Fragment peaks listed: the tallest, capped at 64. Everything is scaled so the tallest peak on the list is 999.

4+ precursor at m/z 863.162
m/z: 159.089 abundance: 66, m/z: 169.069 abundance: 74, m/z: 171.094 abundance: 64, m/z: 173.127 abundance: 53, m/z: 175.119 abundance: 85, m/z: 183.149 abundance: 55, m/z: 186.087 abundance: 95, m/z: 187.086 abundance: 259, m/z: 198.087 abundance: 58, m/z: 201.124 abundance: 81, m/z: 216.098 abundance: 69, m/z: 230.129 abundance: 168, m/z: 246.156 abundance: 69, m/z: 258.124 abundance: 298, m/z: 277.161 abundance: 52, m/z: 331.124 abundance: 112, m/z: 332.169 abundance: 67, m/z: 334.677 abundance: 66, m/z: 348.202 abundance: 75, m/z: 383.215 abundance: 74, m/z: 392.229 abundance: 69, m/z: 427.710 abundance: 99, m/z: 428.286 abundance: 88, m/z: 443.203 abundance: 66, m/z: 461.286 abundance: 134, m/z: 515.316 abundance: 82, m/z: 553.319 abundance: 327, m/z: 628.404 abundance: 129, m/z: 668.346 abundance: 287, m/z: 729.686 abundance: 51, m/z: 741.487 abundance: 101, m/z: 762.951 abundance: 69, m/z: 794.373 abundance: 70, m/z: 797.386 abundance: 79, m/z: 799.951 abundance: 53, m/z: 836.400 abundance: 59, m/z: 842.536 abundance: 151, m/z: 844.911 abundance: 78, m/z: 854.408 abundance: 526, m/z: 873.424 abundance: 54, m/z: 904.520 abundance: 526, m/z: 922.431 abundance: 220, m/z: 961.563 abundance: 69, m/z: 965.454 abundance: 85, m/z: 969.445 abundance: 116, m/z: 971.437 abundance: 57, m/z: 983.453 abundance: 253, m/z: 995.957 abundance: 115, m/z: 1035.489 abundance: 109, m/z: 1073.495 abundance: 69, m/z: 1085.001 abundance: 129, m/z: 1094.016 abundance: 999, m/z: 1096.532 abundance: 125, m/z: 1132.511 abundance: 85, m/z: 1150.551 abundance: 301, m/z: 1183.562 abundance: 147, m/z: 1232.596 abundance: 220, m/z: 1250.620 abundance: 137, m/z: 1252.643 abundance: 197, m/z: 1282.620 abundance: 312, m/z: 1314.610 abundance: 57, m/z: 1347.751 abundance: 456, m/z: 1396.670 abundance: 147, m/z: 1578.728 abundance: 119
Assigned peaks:
mz,ion
175.12,y1
246.16,y2
383.22,y3
553.32,y5
277.16,y5 2+
668.35,y6
334.68,y6 2+
797.39,y7
854.41,y8
427.71,y8 2+
983.45,y9
1096.53,y10
1183.56,y11
1314.61,y12
1578.73,y14
922.43,y16 2+
995.96,y17 2+
1094.02,y19 2+
729.69,y19 3+
1150.55,y20 2+
1282.62,y22 2+
1396.67,y24 2+
258.12,b2
443.20,b4
836.40,y8-H2O
965.45,y9-H2O
1085.00,y19-H2O 2+
969.45,b9-H2O
1132.51,b10-H2O
230.13,a2
173.13,int SL-CO
186.09,int GQ
198.09,int QS-H2O
201.12,int SL
216.10,int QS
331.12,int SQD
159.09,immonium W
Sequence: AWGQSQDLTYLPVFHQTYMSLEGEN(deam)GLHAR
Match probability: 99%
Alternatives: none
Molecular formula: C154H225N41O48S
Theoretical neutral mass: 3448.6146 Da
Intensity explained: 63%
Cleavages seen: 20 of 29
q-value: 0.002
Neutral mass: 3448.619 Da

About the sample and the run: The analysed material came from Arabidopsis thaliana. Sample conditions: strain: PSB-D; material: cell suspension culture. Cleavage enzyme: trypsin. The instrument used was Q Exactive.